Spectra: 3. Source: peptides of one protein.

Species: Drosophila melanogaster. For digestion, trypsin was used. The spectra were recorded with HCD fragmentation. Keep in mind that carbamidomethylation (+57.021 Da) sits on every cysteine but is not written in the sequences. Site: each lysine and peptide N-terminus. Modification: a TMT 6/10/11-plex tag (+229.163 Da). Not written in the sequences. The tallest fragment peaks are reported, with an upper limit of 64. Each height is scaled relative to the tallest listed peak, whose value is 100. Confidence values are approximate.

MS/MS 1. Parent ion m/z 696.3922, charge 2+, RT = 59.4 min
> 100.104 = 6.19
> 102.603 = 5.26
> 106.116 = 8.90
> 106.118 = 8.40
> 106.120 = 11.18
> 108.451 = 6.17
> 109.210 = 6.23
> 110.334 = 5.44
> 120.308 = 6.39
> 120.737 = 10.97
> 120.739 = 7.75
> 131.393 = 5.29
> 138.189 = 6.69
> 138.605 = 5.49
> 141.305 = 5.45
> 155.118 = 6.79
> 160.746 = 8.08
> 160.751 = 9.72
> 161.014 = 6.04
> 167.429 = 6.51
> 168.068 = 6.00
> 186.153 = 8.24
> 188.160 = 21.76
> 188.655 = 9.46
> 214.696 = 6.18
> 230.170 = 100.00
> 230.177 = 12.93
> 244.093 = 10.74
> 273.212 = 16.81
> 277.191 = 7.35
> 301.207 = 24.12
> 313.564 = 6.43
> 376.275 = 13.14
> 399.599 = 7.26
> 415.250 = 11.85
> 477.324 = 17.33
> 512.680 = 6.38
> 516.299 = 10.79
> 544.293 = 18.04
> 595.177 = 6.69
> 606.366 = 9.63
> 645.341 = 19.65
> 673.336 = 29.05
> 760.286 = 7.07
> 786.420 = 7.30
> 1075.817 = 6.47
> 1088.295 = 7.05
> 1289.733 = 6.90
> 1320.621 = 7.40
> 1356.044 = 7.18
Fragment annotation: y1 +K at 376.275, y2 +T at 477.324, y3 +E at 606.366, b1 +A at 301.207, b2 +N at 415.250, b3 +E at 544.293, b4 +E at 673.336, b5 +L at 786.420, a1 at 273.212, a3 at 516.299, a4 at 645.341, tag ion at 230.170
Top hit: ANEELETK
Conf.: very strong, 99%

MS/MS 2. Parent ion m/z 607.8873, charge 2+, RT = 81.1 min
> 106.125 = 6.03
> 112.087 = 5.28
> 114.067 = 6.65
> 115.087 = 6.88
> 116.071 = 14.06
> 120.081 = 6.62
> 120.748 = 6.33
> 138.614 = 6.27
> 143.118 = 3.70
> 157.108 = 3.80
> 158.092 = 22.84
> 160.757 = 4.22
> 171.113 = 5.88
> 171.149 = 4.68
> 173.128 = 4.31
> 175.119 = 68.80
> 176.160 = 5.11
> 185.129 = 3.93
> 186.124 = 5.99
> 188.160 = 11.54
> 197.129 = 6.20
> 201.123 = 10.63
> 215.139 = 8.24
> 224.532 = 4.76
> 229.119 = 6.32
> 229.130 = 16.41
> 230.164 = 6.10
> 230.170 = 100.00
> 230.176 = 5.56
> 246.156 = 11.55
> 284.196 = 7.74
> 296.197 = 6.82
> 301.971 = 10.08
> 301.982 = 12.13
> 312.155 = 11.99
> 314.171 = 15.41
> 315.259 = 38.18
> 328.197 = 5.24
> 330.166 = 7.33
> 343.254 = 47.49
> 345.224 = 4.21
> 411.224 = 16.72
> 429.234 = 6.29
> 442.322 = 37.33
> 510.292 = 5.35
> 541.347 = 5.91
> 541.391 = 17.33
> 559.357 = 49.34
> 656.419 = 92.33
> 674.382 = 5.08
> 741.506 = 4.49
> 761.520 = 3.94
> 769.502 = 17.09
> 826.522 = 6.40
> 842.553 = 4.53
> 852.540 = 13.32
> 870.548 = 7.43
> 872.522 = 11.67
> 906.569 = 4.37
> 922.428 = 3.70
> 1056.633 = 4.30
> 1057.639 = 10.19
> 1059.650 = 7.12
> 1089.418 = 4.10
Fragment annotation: y1 +R at 175.119, y2 +A at 246.156, y3 +V at 345.224, y5 +LT at 559.357, y6 +D at 674.382, y8 +VV at 872.522, b1 +L at 343.254, b2 +V at 442.322, b3 +V at 541.391, b4 +D at 656.419, b5 +L at 769.502, b6 +T at 870.548, y1-H2O at 157.108, y1-NH3 at 158.092, y2-NH3 at 229.130, y3-NH3 at 328.197, y5-H2O at 541.347, b6-H2O at 852.540, a1 at 315.259, a5 at 741.506, a6 at 842.553, int. VA-CO at 143.118, int. VA at 171.113, int. TV-CO at 173.128, int. LT-H2O at 197.129, int. TV at 201.123, int. LT at 215.139, int. DL at 229.119, int. DLT-H2O at 312.155, int. VVD at 314.171, int. DLT at 330.166, int. VDLT at 429.234, R-NH3 immonium at 112.087, tag ion at 230.170
Top hit: LVVDLTVAR
Conf.: very strong, 99%

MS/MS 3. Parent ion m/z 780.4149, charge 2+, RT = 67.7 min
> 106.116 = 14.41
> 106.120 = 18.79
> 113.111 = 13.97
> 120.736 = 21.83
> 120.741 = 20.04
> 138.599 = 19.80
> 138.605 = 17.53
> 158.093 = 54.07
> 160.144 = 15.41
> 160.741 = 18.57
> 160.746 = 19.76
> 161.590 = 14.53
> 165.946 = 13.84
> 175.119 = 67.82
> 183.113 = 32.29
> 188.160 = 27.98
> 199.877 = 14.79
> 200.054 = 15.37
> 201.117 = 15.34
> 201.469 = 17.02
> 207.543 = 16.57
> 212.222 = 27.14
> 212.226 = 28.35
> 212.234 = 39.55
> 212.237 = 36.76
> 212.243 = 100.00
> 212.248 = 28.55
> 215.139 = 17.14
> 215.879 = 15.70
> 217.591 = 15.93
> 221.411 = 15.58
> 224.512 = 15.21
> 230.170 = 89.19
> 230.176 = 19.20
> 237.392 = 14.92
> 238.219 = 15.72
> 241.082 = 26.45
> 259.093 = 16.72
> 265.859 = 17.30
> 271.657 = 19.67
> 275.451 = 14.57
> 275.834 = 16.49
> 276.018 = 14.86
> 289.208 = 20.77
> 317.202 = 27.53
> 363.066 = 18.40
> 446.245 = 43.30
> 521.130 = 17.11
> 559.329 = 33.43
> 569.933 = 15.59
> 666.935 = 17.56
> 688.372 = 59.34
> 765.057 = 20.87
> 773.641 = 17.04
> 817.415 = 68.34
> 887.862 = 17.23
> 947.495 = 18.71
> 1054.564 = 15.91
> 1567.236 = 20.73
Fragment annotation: y1 +R at 175.119, b1 +S at 317.202, b2 +E at 446.245, b3 +L at 559.329, b4 +E at 688.372, b5 +E at 817.415, y1-NH3 at 158.093, a1 at 289.208, tag ion at 230.170
Top hit: SELEEVNNQLR
Conf.: very strong, 99%

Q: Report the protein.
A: Nucleoprotein TPR (Mgtor, A1Z8P9).